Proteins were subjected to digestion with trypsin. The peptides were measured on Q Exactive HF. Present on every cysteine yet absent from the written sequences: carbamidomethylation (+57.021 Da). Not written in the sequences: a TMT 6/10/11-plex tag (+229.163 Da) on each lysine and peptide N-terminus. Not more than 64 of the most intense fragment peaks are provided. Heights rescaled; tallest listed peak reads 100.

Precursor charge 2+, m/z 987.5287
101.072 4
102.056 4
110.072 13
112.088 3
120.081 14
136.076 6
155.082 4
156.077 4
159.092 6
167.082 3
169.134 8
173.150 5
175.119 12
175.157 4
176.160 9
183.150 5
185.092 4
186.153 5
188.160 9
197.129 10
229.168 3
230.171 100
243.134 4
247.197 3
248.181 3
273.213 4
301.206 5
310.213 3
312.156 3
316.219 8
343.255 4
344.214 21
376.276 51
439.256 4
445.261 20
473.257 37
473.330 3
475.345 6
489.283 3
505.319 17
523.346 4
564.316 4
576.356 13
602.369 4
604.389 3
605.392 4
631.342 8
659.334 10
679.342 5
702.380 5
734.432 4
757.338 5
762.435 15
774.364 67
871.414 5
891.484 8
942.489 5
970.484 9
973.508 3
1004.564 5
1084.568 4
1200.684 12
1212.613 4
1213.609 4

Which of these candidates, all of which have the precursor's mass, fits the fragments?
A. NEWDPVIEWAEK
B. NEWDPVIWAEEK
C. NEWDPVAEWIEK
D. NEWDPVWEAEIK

A.

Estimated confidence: secure, 99%
Peaks accounted for: 102.056 -> E immonium; 159.092 -> W immonium; 169.134 -> internal PV-CO; 197.129 -> internal PV; 230.171 -> whole tag; 243.134 -> internal IE; 310.213 -> internal PVI; 312.156 -> internal DPV; 316.219 -> a1; 344.214 -> b1; 376.276 -> y1; 439.256 -> internal PVIE; 445.261 -> a2; 473.257 -> b2; 505.319 -> y2; 576.356 -> y3; 631.342 -> a3; 659.334 -> b3; 757.338 -> b4-NH3; 762.435 -> y4; 774.364 -> b4; 871.414 -> b5; 891.484 -> y5; 942.489 -> a6; 970.484 -> b6; 1004.564 -> y6; 1200.684 -> y8; 1212.613 -> b8; 1213.609 -> b8 M+1